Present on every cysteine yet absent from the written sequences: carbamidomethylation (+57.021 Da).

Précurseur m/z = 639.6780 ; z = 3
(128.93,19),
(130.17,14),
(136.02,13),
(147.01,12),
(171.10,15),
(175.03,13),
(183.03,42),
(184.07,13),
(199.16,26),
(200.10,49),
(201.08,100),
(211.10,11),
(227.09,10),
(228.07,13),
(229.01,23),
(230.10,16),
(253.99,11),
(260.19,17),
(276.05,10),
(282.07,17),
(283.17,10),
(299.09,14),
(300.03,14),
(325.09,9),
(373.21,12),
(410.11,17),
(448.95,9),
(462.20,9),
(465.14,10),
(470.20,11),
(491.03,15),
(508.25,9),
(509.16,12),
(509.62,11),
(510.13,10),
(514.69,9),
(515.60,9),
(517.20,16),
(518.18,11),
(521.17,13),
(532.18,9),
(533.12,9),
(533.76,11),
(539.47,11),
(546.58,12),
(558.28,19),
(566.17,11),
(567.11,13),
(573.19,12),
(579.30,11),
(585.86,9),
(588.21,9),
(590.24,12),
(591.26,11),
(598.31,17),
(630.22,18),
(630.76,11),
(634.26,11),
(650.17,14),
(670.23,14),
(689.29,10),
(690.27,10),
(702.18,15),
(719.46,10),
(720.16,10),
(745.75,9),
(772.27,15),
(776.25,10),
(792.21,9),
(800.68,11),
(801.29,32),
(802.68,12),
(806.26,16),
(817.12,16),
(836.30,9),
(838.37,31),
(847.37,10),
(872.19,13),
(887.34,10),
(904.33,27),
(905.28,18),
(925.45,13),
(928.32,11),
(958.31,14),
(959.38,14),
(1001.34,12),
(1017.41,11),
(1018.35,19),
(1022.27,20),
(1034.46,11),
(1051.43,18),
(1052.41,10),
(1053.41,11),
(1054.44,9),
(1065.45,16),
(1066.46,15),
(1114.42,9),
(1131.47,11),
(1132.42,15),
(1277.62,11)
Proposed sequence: EVAQVNPNHQEIANLIK (near certain)
Chemical formula: C83H137N25O27 | Precursor mass error: +0.3 ppm | Intensity explained: 18% | Bonds covered: 8 of 16 | Source protein: Sulfotransferase (Tery_3140, Q10ZQ4) | Residues: 409-425 | Taxon: Trichodesmium erythraeum | Residues the ladder does not order: E1-V2, Q4-P7, H9-I12, A13-N14
Fragment annotation:
- 147.01: y1
- 260.19: y2
- 373.21: y3
- 558.28: y5
- 1065.45: y9
- 590.24: y10(2+)
- 229.01: b2
- 300.03: b3
- 282.07: b3-H2O
- 410.11: b4-H2O
- 509.16: b5-H2O
- 201.08: a2

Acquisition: The sample comes from Trichodesmium erythraeum IMS101. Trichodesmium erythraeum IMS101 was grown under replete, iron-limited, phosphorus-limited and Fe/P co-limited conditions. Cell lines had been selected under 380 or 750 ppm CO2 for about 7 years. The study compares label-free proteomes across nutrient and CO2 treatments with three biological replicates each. Sample details: strain: IMS101. Peptides were produced with trypsin as the protease. The data come from Orbitrap Fusion. Fragment tolerance: 0.5 m/z.